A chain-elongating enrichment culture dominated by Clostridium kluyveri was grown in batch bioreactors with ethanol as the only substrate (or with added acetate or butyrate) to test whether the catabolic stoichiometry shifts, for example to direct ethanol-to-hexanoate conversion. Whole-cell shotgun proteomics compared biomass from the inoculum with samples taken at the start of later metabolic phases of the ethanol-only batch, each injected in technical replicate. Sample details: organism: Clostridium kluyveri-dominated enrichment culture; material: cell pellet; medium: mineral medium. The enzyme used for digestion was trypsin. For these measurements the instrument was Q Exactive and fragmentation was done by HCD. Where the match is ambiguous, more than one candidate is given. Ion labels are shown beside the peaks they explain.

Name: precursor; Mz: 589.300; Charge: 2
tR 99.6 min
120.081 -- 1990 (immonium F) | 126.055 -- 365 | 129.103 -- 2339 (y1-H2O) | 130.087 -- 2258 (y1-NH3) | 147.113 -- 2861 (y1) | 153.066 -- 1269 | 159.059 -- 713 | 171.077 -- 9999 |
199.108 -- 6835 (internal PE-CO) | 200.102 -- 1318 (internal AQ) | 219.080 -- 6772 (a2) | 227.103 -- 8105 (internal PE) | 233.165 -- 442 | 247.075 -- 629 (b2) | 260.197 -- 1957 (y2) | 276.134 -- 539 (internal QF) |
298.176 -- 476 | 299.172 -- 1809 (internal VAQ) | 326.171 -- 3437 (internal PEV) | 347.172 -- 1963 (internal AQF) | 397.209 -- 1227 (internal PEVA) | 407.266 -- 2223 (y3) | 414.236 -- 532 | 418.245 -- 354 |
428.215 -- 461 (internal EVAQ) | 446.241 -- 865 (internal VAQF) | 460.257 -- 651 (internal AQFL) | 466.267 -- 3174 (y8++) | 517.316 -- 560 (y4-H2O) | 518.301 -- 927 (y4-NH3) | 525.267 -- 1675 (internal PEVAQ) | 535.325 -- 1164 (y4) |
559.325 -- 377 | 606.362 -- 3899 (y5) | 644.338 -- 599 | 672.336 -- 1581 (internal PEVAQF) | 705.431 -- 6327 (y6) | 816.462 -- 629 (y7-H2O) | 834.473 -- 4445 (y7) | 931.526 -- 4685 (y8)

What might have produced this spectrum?
1. DMPEVAQFLK, 0.99

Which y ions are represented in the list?
y1, y2, y3, y4, y5, y6, y7 and y8.

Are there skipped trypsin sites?
None were missed.

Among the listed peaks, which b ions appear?
b2.